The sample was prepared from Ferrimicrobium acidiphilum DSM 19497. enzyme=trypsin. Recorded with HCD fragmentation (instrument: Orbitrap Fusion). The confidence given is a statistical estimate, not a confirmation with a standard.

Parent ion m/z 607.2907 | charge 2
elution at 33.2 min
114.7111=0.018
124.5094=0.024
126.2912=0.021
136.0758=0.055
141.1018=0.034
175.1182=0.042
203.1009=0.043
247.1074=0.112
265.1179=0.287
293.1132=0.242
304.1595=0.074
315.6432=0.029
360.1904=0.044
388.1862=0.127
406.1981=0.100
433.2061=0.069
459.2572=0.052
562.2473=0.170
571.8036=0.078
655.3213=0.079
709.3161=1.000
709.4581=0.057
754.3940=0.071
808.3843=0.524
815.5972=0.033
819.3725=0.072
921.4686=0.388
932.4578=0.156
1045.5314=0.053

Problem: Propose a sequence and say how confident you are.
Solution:
- EYLVFEEQ[Deamidated]R: very high

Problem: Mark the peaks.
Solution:
175.12 → y1
304.16 → y2
433.21 → y3
562.25 → y4
709.32 → y5
808.38 → y6
921.47 → y7
293.11 → b2
406.20 → b3
388.19 → b3-18
265.12 → a2
136.08 → imm. Y

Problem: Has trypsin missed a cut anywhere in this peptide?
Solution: No.